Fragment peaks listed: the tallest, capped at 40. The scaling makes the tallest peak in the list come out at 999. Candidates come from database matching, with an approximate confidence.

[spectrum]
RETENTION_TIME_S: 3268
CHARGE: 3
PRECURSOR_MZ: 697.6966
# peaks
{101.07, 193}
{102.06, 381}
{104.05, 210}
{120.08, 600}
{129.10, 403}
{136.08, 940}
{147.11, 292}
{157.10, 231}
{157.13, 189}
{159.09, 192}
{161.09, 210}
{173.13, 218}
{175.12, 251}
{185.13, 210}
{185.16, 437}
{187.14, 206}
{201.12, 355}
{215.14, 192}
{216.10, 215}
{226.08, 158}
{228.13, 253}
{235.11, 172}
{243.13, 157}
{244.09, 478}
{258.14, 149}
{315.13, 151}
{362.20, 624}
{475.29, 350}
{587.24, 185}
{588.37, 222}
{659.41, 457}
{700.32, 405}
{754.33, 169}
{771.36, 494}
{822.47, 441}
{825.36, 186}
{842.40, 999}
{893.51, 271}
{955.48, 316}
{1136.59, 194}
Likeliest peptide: [Carbamyl]-REEELAALNEAYAILSQK
Probability correct: 0.75
Other contenders: -
Observed mass: 2090.068 Da
Marked peaks: 842.40 = b(7), 136.08 = immonium Y, 362.20 = y(3), 771.36 = b(6), 244.09 = internal NE, 659.41 = y(6), 822.47 = y(7), 700.32 = b(5), 129.10 = y(1)-H2O, 102.06 = immonium E, 201.12 = internal LS, 475.29 = y(4), 955.48 = b(8), 147.11 = y(1), 893.51 = y(8), 228.13 = internal LN, 588.37 = y(5), 173.13 = internal LS-CO, 216.10 = internal SQ, 185.13 = internal LA, 1136.59 = y(10), 101.07 = immonium Q, 215.14 = internal EL-CO, 157.13 = internal LA-CO, 587.24 = b(4), 235.11 = internal AY, 754.33 = b(6)-NH3, 226.08 = internal NE-H2O, 243.13 = internal EL, 315.13 = internal NEA, 258.14 = y(2)-NH3

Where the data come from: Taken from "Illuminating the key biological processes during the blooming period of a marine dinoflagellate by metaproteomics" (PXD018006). Material from Prorocentrum donghaiense was analysed. Conditions of this sample: material: cells (field phytoplankton); setting: coastal sea, dinoflagellate bloom area; extract: tryptic peptides, high-pH reversed-phase fraction. Protease used: trypsin. Instrument: Q Exactive HF (fragmentation by HCD).